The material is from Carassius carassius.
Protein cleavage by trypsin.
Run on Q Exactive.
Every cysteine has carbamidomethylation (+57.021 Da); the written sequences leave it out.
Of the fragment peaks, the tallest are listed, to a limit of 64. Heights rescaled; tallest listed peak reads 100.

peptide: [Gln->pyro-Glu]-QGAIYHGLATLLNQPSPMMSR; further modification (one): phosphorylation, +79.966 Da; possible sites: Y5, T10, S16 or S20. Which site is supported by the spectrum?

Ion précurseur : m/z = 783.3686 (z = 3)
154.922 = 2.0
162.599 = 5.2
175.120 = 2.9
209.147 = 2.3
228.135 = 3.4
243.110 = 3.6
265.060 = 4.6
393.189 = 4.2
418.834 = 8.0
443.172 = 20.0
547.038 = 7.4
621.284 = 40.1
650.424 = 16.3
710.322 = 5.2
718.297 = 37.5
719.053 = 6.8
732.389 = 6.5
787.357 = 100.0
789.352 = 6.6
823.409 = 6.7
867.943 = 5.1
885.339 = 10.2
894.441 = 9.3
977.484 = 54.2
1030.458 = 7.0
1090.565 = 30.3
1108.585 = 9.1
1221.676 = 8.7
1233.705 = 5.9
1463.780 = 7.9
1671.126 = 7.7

Putting the modification on S16 matches y3+ at 393.189 and y5+ at 621.284; putting it on S20 does not. y7++ at 443.172, y7+ at 885.339 and b11+ at 1108.585 can be matched with the modification on S16, but not with it on T10. Checked against y7++ at 443.172, y7+ at 885.339 and b9+ at 894.441: S16 fits, no fit for Y5. S16 is the modified position, so the peptide reads [Gln->pyro-Glu]-QGAIYHGLATLLNQPS[Phospho]PMMSR.

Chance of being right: 0.99
Matched peaks: 787.357 is y7-H3PO4+; 977.484 is b10-H2O+; 621.284 is y5+; 1090.565 is b11-H2O+; 443.172 is y7++; 885.339 is y7+; 894.441 is b9+; 1108.585 is b11+; 1221.676 is b12+; 1463.780 is b14+; 823.409 is b8+; 732.389 is b14++; 710.322 is b7+; 867.943 is y16-H3PO4++; 265.060 is internal PS[Phospho]; 393.189 is y3+; 243.110 is internal NQ; 228.135 is internal LN; 175.120 is y1+